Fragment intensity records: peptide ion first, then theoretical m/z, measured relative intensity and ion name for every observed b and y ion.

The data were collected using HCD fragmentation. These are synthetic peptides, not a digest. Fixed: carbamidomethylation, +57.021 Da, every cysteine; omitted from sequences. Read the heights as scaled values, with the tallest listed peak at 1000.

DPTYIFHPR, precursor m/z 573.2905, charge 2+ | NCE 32
175.119: 200 <y1>
213.087: 210 <b2>
272.172: 430 <y2>
314.135: 310 <b3>
409.231: 290 <y3>
416.727: 40 <y6 2+>
477.198: 90 <b4>
515.777: 150 <y8 2+>
556.299: 970 <y4>
590.282: 70 <b5>
669.383: 1000 <y5>
832.446: 930 <y6>
933.494: 600 <y7>

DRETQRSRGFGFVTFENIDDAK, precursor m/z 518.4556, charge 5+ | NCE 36
147.113: 530 <y1>
218.150: 420 <y2>
272.135: 20 <b2>
281.148: 30 <y5 2+>
333.177: 190 <y3>
401.178: 30 <b3>
430.881: 40 <b11 3+>
448.204: 480 <y4>
479.904: 370 <b12 3+>
512.927: 500 <b13 3+>
546.610: 1000 <b14 3+>
561.288: 180 <y5>
595.632: 360 <b15 3+>
638.647: 460 <b16 3+>
675.331: 260 <y6>
676.661: 310 <b17 3+>
719.353: 70 <b12 2+>
768.887: 60 <b13 2+>
786.385: 30 <b6>
804.373: 40 <y7>
819.411: 40 <b14 2+>

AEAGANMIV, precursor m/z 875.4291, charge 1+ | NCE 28
201.087: 110 <b2>
231.170: 80 <y2>
272.124: 70 <b3>
329.146: 90 <b4>
400.183: 160 <b5>
514.226: 280 <b6>
645.266: 1000 <b7>
758.350: 300 <b8>

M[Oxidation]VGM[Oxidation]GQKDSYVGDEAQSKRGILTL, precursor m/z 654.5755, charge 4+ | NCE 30
132.102: 125 <y1>
233.150: 198 <y2>
247.111: 198 <b2>
304.133: 62 <b3>
346.234: 21 <y3>
440.189: 42 <b8 2+>
444.287: 21 <y8 2+>
451.168: 31 <b4>
483.705: 62 <b9 2+>
496.279: 31 <y14 3+>
508.317: 21 <y9 2+>
543.835: 115 <y10 2+>
550.633: 10 <y15 3+>
565.236: 42 <b10 2+>
608.356: 219 <y11 2+>
614.770: 21 <b11 2+>
636.248: 21 <b6>
660.685: 42 <y18 3+>
665.870: 83 <y12 2+>
672.440: 21 <y6>
694.381: 1000 <y13 2+>
700.795: 21 <b13 2+>
722.378: 135 <y20 3+>
743.915: 573 <y14 2+>
765.316: 31 <b14 2+>
771.390: 94 <y21 3+>
790.397: 896 <y22 3+>
800.535: 21 <y7>
823.420: 167 <y23 3+>
825.446: 167 <y15 2+>
868.963: 177 <y16 2+>
887.567: 83 <y8>
926.476: 146 <y17 2+>
966.402: 31 <b9>
990.523: 52 <y18 2+>
1015.626: 42 <y9>
1083.063: 21 <y20 2+>
1129.465: 31 <b10>
1387.754: 21 <y13>

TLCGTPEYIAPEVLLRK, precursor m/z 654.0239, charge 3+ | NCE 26
215.139: 310 <b2>
303.214: 10 <y2>
375.170: 60 <b3>
416.298: 20 <y3>
427.777: 210 <y7 2+>
432.191: 10 <b4>
463.295: 70 <y8 2+>
529.382: 30 <y4>
533.239: 30 <b5>
601.369: 30 <y10 2+>
628.450: 30 <y5>
665.890: 10 <y11 2+>
714.417: 710 <y12 2+>
757.493: 20 <y6>
759.334: 30 <b7>
764.940: 90 <y13 2+>
793.451: 360 <y14 2+>
854.546: 420 <y7>
873.466: 1000 <y15 2+>
922.398: 70 <b8>
925.583: 200 <y8>
930.008: 10 <y16 2+>
1038.667: 60 <y9>
1201.730: 30 <y10>
1427.826: 50 <y12>

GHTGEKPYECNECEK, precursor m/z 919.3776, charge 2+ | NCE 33
147.113: 80 <y1>
195.088: 960 <b2>
276.155: 80 <y2>
296.135: 500 <b3>
353.157: 100 <b4>
436.186: 360 <y3>
482.199: 430 <b5>
565.229: 100 <y4>
610.294: 330 <b6>
678.782: 60 <y10 2+>
679.272: 130 <y5>
701.788: 70 <b12 2+>
771.814: 20 <y12 2+>
781.804: 40 <b13 2+>
822.337: 210 <y13 2+>
839.302: 240 <y6>
846.325: 70 <b14 2+>
870.410: 60 <b8>
890.867: 40 <y14 2+>
968.345: 120 <y7>
999.453: 70 <b9>
1131.408: 80 <y8>
1159.484: 30 <b10>
1228.461: 1000 <y9>
1273.527: 40 <b11>
1356.556: 190 <y10>
1402.569: 60 <b12>
1485.599: 30 <y11>
1542.620: 190 <y12>
1562.600: 20 <b13>
1643.668: 140 <y13>
1691.642: 30 <b14>

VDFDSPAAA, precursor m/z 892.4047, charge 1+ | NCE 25
215.103: 10 <b2>
232.129: 20 <y3>
329.182: 1000 <y4>
362.171: 20 <b3>
416.214: 160 <y5>
477.198: 30 <b4>
531.241: 20 <y6>
564.230: 150 <b5>
661.283: 60 <b6>
678.309: 40 <y7>
732.320: 150 <b7>
803.357: 360 <b8>

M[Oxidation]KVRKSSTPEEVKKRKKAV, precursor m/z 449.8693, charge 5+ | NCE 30
118.086: 113 <y1>
286.540: 70 <y7 3+>
319.562: 225 <y8 3+>
344.527: 282 <b9 3+>
362.577: 113 <y9 3+>
365.258: 113 <y6 2+>
387.541: 113 <b10 3+>
429.306: 662 <y7 2+>
437.942: 591 <y11 3+>
467.761: 563 <b8 2+>
478.840: 704 <y8 2+>
516.287: 70 <b9 2+>
543.361: 1000 <y9 2+>
580.808: 183 <b10 2+>
607.883: 605 <y10 2+>
624.378: 85 <y16 3+>
645.330: 197 <b11 2+>
656.409: 648 <y11 2+>
657.401: 141 <y17 3+>
729.509: 113 <y6>
857.604: 70 <y7>

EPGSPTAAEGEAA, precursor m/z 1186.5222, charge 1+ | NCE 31
371.156: 150 <b4>
468.209: 125 <b5>
547.236: 225 <y6>
569.257: 150 <b6>
640.294: 325 <b7>
711.331: 700 <b8>
816.373: 1000 <y9>
840.373: 425 <b9>
897.395: 200 <b10>
1026.438: 200 <b11>
1057.480: 225 <y12>
1097.475: 225 <b12>

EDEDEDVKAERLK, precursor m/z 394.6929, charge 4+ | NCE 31
147.113: 330 <y1>
208.653: 30 <y3 2+>
245.077: 350 <b2>
260.197: 60 <y2>
273.174: 20 <y4 2+>
281.852: 510 <y7 3+>
308.692: 480 <y5 2+>
320.194: 70 <y8 3+>
363.208: 50 <y9 3+>
372.740: 870 <y6 2+>
401.551: 130 <y10 3+>
416.298: 120 <y3>
422.274: 650 <y7 2+>
479.788: 600 <y8 2+>
489.146: 30 <b4>
544.309: 300 <y9 2+>
545.341: 240 <y4>
601.822: 440 <y10 2+>
616.378: 1000 <y5>
744.473: 210 <y6>